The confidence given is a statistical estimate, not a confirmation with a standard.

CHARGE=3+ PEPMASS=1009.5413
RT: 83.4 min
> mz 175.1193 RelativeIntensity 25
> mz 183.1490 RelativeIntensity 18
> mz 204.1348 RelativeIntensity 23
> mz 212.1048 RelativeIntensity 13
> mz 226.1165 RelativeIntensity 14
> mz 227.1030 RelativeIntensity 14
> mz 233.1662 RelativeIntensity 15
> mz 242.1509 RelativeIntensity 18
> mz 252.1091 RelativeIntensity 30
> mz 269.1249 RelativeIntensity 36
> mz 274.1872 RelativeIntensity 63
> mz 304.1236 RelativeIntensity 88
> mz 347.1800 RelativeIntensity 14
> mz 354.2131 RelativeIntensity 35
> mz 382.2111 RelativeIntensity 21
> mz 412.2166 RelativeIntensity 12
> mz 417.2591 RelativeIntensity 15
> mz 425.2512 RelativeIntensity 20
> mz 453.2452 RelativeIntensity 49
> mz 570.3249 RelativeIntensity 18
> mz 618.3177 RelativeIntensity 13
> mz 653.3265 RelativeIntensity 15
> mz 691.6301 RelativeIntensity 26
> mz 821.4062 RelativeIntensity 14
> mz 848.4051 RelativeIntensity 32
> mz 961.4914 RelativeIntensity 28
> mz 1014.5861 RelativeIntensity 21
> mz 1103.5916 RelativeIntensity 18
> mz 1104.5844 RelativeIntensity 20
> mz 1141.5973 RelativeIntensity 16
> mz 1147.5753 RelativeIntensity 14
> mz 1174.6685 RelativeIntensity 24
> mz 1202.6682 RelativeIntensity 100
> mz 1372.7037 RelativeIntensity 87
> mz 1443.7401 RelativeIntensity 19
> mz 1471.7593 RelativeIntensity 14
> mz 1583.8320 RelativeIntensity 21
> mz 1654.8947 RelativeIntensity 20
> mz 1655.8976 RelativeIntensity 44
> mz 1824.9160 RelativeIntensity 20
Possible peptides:
1. RLFPVQFSGAVPGGGIAPGASVLTESGQAAGK [0.90]
Modifications: none; Calculated monoisotopic mass: 3025.5985 Da; Cleavages seen: 10 of 31; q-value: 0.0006; Protein's organism: Bos taurus; Precursor neutral mass: 3025.602 Da
Interpreted peaks: 204.1348 y2, 226.1165 int APG, 242.1509 int GIA, 269.1249 int PGGG, 412.2166 int PGASV, 417.2591 b3, 453.2452 int PGGGIA, 618.3177 y7, 848.4051 y9, 961.4914 y10, 1103.5916 b10, 1147.5753 y12, 1174.6685 a11, 1202.6682 b11, 1372.7037 y15, 1443.7401 y16, 1654.8947 b17, 1824.9160 y21

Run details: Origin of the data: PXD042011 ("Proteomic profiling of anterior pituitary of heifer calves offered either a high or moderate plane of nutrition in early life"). Source organism: Bos taurus. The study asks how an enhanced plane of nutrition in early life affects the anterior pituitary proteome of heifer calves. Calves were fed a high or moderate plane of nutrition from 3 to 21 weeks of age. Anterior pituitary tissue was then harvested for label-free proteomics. Sample details: material: anterior pituitary; time: 21 weeks of age. Peptides were generated by digestion with trypsin. Acquired on Q Exactive HF with HCD.